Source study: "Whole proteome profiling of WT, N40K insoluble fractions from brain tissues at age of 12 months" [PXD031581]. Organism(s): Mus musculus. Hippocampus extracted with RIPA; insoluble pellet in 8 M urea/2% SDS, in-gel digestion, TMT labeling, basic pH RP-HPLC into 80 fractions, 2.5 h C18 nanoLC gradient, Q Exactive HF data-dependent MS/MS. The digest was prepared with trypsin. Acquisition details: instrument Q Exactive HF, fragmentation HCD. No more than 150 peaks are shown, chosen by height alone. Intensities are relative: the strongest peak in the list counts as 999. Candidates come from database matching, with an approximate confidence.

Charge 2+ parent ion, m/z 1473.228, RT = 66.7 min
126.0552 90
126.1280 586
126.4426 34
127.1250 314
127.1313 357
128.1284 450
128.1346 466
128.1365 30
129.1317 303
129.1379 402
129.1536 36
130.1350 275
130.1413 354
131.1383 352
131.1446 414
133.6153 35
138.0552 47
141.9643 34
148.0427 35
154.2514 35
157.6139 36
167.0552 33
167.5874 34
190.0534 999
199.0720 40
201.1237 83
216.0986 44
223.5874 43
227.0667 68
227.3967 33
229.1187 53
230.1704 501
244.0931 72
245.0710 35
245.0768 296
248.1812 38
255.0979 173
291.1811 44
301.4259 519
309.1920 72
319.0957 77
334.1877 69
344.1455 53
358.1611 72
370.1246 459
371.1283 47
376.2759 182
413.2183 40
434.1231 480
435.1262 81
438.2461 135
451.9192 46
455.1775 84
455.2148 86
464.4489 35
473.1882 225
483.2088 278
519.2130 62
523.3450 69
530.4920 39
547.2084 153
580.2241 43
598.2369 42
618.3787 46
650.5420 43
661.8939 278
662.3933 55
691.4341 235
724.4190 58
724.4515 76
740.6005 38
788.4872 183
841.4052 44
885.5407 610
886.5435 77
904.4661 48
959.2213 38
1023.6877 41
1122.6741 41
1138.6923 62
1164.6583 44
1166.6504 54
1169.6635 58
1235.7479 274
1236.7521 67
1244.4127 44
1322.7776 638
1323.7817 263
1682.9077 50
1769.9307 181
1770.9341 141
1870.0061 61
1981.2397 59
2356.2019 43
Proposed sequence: (+42.01)-M(+15.99)EDIDQSSLVSSSADSPPRPPPAFK(+229.16) (confidence 99%)
Intensity explained: 81%
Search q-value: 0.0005
Annotated peaks: 126.1280 -> reporter, 127.1250 -> reporter, 127.1313 -> reporter, 128.1284 -> reporter, 128.1346 -> reporter, 128.1365 -> reporter, 129.1317 -> reporter, 129.1379 -> reporter, 130.1350 -> reporter, 130.1413 -> reporter, 131.1383 -> reporter, 131.1446 -> reporter, 190.0534 -> b1, 201.1237 -> internal-SL, 216.0986 -> internal-QS, 227.0667 -> internal-ED-H2O, 229.1187 -> internal-DI, 230.1704 -> tag ion, 244.0931 -> internal-DQ, 245.0768 -> internal-ED, 255.0979 -> b2-CH4SO, 319.0957 -> b2, 344.1455 -> internal-DID, 358.1611 -> internal-EDI, 370.1246 -> b3-CH4SO, 371.1283 -> b3-CH4SO+i, 376.2759 -> y1, 413.2183 -> internal-PPAF, 434.1231 -> b3, 435.1262 -> b3+i, 438.2461 -> internal-SPPR, 473.1882 -> internal-EDID, 483.2088 -> b4-CH4SO, 519.2130 -> a4, 523.3450 -> y2, 547.2084 -> b4, 598.2369 -> b5-CH4SO, 691.4341 -> y4, 788.4872 -> y5, 885.5407 -> y6, 886.5435 -> y6+i, 1138.6923 -> y8, 1235.7479 -> y9, 1236.7521 -> y9+i, 1322.7776 -> y10, 1323.7817 -> y10+i, 1682.9077 -> y14, 1769.9307 -> y15, 1770.9341 -> y15+i